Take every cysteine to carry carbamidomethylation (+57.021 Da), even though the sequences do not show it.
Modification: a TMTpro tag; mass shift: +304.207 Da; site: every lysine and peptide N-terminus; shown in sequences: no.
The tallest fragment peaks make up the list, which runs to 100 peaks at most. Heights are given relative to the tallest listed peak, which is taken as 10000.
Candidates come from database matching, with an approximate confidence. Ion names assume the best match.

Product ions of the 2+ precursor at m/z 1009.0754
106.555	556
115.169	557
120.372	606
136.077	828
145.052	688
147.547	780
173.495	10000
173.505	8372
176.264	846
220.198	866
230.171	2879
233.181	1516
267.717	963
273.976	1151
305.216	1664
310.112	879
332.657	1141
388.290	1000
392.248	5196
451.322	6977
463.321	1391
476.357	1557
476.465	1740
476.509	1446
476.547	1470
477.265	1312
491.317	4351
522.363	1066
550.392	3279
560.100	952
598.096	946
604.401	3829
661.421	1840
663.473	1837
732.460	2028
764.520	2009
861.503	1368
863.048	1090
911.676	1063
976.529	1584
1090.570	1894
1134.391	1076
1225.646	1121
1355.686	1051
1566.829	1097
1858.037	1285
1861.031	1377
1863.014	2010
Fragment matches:
| m/z | ion |
|---|---|
| 451.322 | y1 +K |
| 550.392 | y2 +V |
| 663.473 | y3 +L |
| 764.520 | y4 +T |
| 392.248 | b1 +S |
| 491.317 | b2 +V |
| 604.401 | b3 +L |
| 661.421 | b4 +G |
| 732.460 | b5 +A |
| 861.503 | b6 +E |
| 976.529 | b7 +D |
| 1090.570 | b8 +N |
| 1566.829 | b12 |
| 463.321 | a2 |
| 136.077 | Y immonium |
| 305.216 | cleaved tag |
Putative peptide: SVLGAEDNYTLVK - very strong
Modified residues: only the fixed ones
Chemical formula: C78[13C]14H151N17[15N]4O28
Theoretical neutral mass: 2016.1389 Da
Intensity explained: 44%
Backbone bonds with an ion: 12 of 12
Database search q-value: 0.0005
From protein: Methionine--tRNA ligase, cytoplasmic (Mars1, Q68FL6)
Position in protein: 569-581
Protein's organism: Mus musculus
Measured neutral mass: 2016.136 Da
Order not shown by the fragments: none

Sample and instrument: The sample under study is from Mus musculus. The sample was digested using trypsin. The instrument in this experiment was Orbitrap Fusion; ions were fragmented by HCD.